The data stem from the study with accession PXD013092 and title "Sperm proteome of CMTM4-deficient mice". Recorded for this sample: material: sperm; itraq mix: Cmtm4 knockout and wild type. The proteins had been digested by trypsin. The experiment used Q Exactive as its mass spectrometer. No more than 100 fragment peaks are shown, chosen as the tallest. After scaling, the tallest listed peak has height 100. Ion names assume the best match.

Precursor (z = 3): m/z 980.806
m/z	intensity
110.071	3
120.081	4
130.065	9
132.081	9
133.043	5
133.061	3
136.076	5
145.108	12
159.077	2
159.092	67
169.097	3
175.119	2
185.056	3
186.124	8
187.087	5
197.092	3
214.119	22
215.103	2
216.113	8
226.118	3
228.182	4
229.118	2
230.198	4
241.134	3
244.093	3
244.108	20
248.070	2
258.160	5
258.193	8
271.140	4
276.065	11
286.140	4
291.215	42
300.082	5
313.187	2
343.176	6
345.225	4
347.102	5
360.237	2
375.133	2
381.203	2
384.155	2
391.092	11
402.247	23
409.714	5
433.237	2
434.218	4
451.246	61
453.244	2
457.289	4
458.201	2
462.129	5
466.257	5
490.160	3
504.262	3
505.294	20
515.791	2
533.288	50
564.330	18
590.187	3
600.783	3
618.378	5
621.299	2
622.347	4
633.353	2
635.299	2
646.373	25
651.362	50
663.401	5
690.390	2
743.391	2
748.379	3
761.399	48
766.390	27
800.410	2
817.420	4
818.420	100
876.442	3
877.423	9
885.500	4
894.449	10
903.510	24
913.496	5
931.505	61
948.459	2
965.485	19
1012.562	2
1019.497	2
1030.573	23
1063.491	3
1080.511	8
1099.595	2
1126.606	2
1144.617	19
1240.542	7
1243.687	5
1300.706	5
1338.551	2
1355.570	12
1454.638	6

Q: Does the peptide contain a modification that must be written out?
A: Yes, it is modified: an iTRAQ 4-plex tag on the N-terminus, carbamidomethylation on C16, carbamidomethylation on C23 and an iTRAQ 4-plex tag on K24.

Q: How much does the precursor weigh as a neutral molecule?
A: 2939.396 Da, the result of (m/z minus 1.00728) times 3.

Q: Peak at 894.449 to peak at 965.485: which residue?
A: The spacing of 71.036 matches alanine (A), whose residue mass is 71.037.

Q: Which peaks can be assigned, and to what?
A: b7 (818.420), immonium W (159.092), y2 (451.246), b8 (931.505), b4 (533.288), y4 (651.362), b6 (761.399), y1 (291.215), y5 (766.390), b5 (646.373), a8 (903.510), b3 (402.247), b9 (1030.573), int VN (214.119), int GW (244.108), a4 (505.294), y7 (965.485), b10 (1144.617), y3 (564.330), y10 (1355.570), tag ion (145.108), int DC(+57.02) (276.065), int DC(+57.02)D (391.092), y6 (894.449), y6-17 (877.423), y8 (1080.511), int GW-28 (216.113), b1 (258.193), int VN-28 (186.124), y9 (1240.542), int VGW (343.176), y11 (1454.638), int DC(+57.02)DA (462.129), b12 (1300.706), int C(+57.02)DA (347.102), a5 (618.378), b8-18 (913.496), immonium C(cam) (133.043), b11 (1243.687), a1 (230.198), int NVG (271.140), y2-17 (434.218), int LDG (286.140), b2 (345.225), y5-18 (748.379), y6-18 (876.442), int QD (244.093), int VDC(+57.02)D (490.160), y8-17 (1063.491), int VD (215.103), y4-18 (633.353), b6-18 (743.391), int LD (229.118), b7-18 (800.410), y10-17 (1338.551), int VDC(+57.02) (375.133), y2-18 (433.237), int VNV (313.187), b9-18 (1012.562), int GWVD (458.201), y7-17 (948.459), int DC(+57.02)-28 (248.070), b10-18 (1126.606)

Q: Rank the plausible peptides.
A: (+144.10)-LSGMLDGLVNVGWVDC(+57.02)DAQDSLC(+57.02)K(+144.10), probability 99%

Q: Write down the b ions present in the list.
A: b1, b2, b3, b4, b5, b6, b7, b8, b9, b10, b11 and b12.